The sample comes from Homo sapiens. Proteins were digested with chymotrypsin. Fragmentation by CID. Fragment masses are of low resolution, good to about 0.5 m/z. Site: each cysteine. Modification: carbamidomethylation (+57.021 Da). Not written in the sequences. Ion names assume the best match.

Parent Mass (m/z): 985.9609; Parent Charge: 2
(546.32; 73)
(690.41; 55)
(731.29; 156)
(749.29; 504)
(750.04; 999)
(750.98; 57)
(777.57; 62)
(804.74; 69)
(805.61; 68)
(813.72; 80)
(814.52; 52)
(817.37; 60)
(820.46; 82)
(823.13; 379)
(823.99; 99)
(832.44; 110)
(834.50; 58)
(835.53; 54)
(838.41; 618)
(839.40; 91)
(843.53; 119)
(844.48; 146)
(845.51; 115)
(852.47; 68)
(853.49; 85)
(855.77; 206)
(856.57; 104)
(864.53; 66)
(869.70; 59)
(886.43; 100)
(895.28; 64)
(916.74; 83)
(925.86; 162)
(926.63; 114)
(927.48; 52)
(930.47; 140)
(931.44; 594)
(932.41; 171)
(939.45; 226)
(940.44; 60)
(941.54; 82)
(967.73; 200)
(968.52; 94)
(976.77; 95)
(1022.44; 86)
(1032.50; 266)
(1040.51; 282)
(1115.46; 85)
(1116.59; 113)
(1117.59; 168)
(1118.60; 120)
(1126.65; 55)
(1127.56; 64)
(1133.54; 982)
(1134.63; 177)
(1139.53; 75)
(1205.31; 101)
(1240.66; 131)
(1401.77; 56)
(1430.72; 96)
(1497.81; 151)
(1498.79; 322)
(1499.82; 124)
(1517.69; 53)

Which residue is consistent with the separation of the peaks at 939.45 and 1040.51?
A difference of 101.06 is observed; it matches threonine (T), residue mass 101.05.

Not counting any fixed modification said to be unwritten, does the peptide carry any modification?
The answer is no.

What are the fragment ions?
* 838.41 = y9
* 939.45 = y10
* 1040.51 = y11
* 1139.53 = y12
* 1240.66 = y13
* 731.29 = b6
* 832.44 = b7
* 931.44 = b8
* 1032.50 = b9
* 1133.54 = b10
* 1430.72 = b13
* 1517.69 = b14
* 1115.46 = b10-H2O
* 1116.59 = b10-NH3
* 976.77 = parent-H2O^2+
* 839.40 = y9 iso1
* 932.41 = b8 iso1
* 940.44 = y10 iso1
* 1134.63 = b10 iso1

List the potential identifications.
RCEEGVTVTTPSLSGAGSY (0.99)